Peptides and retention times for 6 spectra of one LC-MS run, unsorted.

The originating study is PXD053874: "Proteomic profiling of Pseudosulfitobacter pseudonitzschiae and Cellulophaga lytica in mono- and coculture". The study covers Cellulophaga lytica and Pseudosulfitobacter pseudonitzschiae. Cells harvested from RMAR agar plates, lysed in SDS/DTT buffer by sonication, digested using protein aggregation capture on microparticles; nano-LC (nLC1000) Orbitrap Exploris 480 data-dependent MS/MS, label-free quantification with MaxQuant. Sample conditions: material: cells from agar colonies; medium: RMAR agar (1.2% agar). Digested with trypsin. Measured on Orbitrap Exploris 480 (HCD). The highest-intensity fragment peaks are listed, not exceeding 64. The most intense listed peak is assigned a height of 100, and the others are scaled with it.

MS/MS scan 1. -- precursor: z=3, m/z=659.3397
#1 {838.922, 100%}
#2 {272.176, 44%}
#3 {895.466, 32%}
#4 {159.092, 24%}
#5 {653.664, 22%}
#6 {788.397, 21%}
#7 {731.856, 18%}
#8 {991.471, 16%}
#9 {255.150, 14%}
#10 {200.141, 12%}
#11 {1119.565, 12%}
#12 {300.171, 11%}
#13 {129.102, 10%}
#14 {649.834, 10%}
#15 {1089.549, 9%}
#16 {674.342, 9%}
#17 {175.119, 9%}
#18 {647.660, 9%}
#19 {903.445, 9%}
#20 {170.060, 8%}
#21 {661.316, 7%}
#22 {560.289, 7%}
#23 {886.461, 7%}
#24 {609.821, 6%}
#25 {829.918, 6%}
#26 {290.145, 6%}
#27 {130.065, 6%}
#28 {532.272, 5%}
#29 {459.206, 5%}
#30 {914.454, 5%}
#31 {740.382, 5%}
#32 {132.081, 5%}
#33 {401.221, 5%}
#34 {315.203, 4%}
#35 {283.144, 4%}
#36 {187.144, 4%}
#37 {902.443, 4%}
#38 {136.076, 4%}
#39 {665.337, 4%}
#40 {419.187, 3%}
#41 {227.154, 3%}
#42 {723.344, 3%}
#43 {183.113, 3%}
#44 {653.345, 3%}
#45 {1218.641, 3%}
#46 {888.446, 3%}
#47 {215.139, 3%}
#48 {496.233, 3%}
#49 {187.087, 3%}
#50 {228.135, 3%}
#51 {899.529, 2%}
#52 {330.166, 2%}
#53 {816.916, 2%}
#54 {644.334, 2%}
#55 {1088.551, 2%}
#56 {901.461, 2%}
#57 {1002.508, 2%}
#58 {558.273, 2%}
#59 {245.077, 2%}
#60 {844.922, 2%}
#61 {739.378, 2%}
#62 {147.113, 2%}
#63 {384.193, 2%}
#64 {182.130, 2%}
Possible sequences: {"WLTLDEVKSDKEIEDR": "99%"}
Peak annotations:
- y1, 175.119
- y2, 290.145
- y3, 419.187
- y4, 532.272
- y5, 661.316
- y8, 991.471
- y8++, 496.233
- y9, 1119.565
- y9++, 560.289
- y10, 1218.641
- y10++, 609.821
- y11++, 674.342
- y12++, 731.856
- y13++, 788.397
- y14++, 838.922
- y15++, 895.466
- b2, 300.171
- b3, 401.221
- y11-H2O++, 665.337
- y12-NH3++, 723.344
- y14-H2O++, 829.918
- y15-H2O++, 886.461
- b11-NH3++, 649.834
- a2, 272.176
- prec-NH3+++, 653.664
- int(LT-CO), 187.144
- int(LT), 215.139
- int(DE), 245.077
- int(VKS), 315.203
- int(TLD), 330.166
- int(TLDE), 459.206
- Imm-W, 159.092
Recorded at 28.1 min

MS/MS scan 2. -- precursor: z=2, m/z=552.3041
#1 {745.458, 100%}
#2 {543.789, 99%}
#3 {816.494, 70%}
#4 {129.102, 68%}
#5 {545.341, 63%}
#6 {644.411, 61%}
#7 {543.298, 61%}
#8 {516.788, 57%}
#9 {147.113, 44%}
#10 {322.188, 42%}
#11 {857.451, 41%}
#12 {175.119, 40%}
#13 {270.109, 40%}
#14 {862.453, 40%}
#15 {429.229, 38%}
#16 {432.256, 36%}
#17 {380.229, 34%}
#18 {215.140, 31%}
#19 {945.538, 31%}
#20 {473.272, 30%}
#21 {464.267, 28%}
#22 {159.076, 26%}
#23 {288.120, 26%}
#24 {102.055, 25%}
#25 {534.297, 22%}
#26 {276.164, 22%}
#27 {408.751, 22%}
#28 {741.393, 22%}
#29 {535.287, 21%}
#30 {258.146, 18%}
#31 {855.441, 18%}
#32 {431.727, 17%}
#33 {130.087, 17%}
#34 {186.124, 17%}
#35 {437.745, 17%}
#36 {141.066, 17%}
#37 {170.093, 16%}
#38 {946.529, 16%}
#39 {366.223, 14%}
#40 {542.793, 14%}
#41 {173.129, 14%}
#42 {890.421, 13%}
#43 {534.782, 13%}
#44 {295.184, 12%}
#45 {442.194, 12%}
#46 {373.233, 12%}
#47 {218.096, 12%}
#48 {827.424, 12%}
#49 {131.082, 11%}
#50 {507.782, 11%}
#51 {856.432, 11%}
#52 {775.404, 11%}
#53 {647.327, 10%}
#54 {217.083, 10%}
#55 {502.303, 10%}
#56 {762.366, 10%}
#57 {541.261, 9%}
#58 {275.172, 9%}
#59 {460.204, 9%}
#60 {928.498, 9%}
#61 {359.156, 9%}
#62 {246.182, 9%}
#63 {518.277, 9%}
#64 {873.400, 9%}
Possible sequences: {"ASEATVLKER": "90%"}
Peak annotations:
- y1, 175.119
- y3, 432.256
- y4, 545.341
- y5, 644.411
- y6, 745.458
- y6++, 373.233
- y7, 816.494
- y7++, 408.751
- y8, 945.538
- y8++, 473.272
- y9++, 516.788
- b2, 159.076
- b3, 288.120
- b4, 359.156
- b5, 460.204
- y8-H2O++, 464.267
- y9-H2O++, 507.782
- b2-H2O, 141.066
- b3-H2O, 270.109
- b5-H2O, 442.194
- b6-H2O, 541.261
- a2, 131.082
- prec-H2O++, 543.298
- prec-NH3++, 543.789
- int(SE), 217.083
- int(KE), 258.146
- Imm-E, 102.055
Recorded at 11.5 min

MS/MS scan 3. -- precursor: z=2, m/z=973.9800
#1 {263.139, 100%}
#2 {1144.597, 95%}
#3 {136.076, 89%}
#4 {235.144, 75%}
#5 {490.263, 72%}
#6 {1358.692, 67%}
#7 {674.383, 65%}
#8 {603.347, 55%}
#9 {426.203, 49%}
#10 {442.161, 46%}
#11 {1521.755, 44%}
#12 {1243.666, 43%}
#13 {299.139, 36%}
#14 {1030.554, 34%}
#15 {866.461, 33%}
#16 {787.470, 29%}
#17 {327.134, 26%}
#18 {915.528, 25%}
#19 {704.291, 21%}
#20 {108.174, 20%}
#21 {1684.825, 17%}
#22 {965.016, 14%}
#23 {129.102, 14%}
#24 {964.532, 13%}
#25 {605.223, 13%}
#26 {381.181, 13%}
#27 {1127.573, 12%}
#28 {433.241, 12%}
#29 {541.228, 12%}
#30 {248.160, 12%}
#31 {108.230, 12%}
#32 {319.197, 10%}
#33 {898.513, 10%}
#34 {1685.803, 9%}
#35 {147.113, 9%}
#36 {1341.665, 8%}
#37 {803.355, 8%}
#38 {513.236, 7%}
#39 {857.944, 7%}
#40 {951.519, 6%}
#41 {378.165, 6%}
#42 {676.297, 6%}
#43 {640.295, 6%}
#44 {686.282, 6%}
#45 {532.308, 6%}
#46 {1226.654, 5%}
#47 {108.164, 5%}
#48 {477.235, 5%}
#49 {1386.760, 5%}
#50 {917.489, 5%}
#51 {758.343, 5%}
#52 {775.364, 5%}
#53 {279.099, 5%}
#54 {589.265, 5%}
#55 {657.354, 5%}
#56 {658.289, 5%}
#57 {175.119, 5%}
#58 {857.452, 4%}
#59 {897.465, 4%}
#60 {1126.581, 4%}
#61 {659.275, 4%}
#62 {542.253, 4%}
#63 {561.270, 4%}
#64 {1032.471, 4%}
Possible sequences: {"VYYYDVNDQLALGNATK": "99%"}
Peak annotations:
- y1, 147.113
- y2, 248.160
- y3, 319.197
- y4, 433.241
- y5, 490.263
- y6, 603.347
- y7, 674.383
- y8, 787.470
- y9, 915.528
- y10, 1030.554
- y11, 1144.597
- y12, 1243.666
- y13, 1358.692
- y14, 1521.755
- y15, 1684.825
- b2, 263.139
- b3, 426.203
- b4, 589.265
- b5, 704.291
- b6, 803.355
- y1-H2O, 129.102
- y7-NH3, 657.354
- y11-H2O, 1126.581
- y11-NH3, 1127.573
- y13-NH3, 1341.665
- b5-H2O, 686.282
- a2, 235.144
- a4, 561.270
- a5, 676.297
- a6, 775.364
- int(YD), 279.099
- int(YY-CO), 299.139
- int(YY), 327.134
- int(YDV), 378.165
- int(YYD), 442.161
- int(YYDV), 541.228
- int(YYYD), 605.223
- Imm-Y, 136.076
Recorded at 31.5 min

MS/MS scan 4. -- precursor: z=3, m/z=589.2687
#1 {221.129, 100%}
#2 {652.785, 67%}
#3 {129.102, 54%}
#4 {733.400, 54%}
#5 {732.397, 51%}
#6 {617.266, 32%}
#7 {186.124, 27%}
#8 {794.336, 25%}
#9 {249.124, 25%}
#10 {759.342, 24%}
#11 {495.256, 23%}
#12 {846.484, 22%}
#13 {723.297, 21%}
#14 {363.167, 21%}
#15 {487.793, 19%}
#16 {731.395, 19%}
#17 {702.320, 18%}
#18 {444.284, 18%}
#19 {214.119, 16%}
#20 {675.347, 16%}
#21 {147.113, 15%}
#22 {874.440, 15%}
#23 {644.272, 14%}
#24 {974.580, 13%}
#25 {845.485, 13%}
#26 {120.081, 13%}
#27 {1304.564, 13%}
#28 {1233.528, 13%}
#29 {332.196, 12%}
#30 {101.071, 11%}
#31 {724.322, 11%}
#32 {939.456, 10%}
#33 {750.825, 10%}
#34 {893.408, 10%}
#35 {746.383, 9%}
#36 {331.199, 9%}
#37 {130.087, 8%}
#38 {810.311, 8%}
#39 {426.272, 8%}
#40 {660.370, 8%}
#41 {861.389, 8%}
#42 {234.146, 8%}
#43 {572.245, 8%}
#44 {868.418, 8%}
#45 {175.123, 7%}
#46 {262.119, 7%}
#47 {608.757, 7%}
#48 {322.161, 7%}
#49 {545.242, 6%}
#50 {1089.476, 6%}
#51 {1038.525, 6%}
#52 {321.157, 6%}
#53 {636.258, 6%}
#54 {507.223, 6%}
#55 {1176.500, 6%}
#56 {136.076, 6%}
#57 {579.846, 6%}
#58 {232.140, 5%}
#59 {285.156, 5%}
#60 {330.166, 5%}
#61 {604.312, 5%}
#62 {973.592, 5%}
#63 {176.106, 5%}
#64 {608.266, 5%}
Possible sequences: {"TFNVAGSGGNHNDYGQK": "99%"}
Peak annotations:
- y1, 147.113
- y3, 332.196
- y4, 495.256
- y6, 724.322
- y7, 861.389
- y10, 1089.476
- y10++, 545.242
- y11, 1176.500
- y12, 1233.528
- y12++, 617.266
- y13, 1304.564
- y13++, 652.785
- y14++, 702.320
- y15++, 759.342
- b2, 249.124
- b3, 363.167
- y1-H2O, 129.102
- y1-NH3, 130.087
- y12-H2O++, 608.266
- y12-NH3++, 608.757
- y13-NH3++, 644.272
- y15-NH3++, 750.825
- a2, 221.129
- int(NV-CO), 186.124
- int(NV), 214.119
- int(FN), 262.119
- int(NVA), 285.156
- Imm-Q, 101.071
- Imm-F, 120.081
- Imm-Y, 136.076
Recorded at 14.5 min

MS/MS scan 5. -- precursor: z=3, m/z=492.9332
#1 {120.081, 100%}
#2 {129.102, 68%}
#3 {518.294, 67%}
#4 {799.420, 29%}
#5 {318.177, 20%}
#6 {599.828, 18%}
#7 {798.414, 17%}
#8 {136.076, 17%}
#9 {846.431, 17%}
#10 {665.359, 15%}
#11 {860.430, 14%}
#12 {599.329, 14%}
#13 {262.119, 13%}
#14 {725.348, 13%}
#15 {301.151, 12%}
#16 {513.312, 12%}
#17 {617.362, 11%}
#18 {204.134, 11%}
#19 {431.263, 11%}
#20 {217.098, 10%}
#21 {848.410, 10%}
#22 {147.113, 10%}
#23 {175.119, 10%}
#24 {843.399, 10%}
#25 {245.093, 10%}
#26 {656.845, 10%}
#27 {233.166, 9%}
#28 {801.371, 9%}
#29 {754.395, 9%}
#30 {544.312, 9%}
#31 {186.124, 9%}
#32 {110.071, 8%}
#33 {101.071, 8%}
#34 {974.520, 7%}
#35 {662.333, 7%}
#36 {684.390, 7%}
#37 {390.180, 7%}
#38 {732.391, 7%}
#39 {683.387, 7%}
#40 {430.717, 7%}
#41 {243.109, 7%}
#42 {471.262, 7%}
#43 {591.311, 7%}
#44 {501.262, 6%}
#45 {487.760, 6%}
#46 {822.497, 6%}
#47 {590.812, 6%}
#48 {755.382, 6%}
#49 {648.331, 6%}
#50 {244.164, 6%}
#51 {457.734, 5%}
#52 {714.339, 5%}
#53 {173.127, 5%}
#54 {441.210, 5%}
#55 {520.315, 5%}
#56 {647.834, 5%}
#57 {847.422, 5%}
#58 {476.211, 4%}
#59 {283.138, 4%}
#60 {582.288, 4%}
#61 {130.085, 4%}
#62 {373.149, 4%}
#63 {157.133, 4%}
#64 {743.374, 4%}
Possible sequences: {"FNQLKNDVSLNGK": "99%"}
Peak annotations:
- y1, 147.113
- y2, 204.134
- y3, 318.177
- y4, 431.263
- y5, 518.294
- y6, 617.362
- y7, 732.391
- y8, 846.431
- y9, 974.520
- y10++, 544.312
- y12++, 665.359
- b2, 262.119
- b3, 390.180
- b7, 860.430
- b7++, 430.717
- y1-H2O, 129.102
- y1-NH3, 130.085
- y2-H2O, 186.124
- y3-NH3, 301.151
- y5-NH3, 501.262
- y11-H2O++, 599.329
- y11-NH3++, 599.828
- b2-NH3, 245.093
- b3-NH3, 373.149
- b7-NH3, 843.399
- int(NQ), 243.109
- Imm-Q, 101.071
- Imm-F, 120.081
Recorded at 18.8 min

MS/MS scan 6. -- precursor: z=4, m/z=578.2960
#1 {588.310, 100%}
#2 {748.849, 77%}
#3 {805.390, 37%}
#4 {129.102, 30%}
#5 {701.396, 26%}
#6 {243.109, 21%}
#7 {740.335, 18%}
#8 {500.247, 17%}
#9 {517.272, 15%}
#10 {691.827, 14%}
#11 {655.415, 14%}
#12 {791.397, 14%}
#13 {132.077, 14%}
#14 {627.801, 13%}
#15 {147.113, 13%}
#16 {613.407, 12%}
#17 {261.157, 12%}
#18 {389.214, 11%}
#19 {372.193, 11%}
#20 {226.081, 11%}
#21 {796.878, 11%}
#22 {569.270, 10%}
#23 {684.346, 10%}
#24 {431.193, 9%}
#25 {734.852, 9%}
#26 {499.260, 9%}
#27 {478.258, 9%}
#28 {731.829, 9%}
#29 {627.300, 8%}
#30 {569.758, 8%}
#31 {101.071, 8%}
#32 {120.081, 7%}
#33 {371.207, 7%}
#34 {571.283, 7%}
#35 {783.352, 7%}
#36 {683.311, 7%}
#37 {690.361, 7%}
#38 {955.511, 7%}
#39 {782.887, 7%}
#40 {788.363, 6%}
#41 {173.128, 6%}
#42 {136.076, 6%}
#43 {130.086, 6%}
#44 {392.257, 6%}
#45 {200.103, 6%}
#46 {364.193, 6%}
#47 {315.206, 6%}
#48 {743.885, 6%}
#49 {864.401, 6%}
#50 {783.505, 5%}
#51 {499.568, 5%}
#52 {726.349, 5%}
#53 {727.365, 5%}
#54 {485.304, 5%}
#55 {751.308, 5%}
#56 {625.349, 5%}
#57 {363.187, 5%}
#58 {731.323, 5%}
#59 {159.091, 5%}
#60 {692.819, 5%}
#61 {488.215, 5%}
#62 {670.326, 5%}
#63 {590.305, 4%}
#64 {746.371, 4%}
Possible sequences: {"NQFDKINQHQENLLAQQNK": "99%"}
Peak annotations:
- y1, 147.113
- y2, 261.157
- y3, 389.214
- y4, 517.272
- y5, 588.310
- y6, 701.396
- y13++, 782.887
- b2, 243.109
- b10++, 627.300
- b11++, 691.827
- b12++, 748.849
- b12+++, 499.568
- b13++, 805.390
- y1-H2O, 129.102
- y1-NH3, 130.086
- y3-H2O, 371.207
- y4-H2O, 499.260
- y4-NH3, 500.247
- y5-NH3, 571.283
- b2-NH3, 226.081
- b11-NH3++, 683.311
- b12-NH3++, 740.335
- b13-NH3++, 796.878
- int(AQ), 200.103
- Imm-Q, 101.071
- Imm-F, 120.081
Recorded at 20.4 min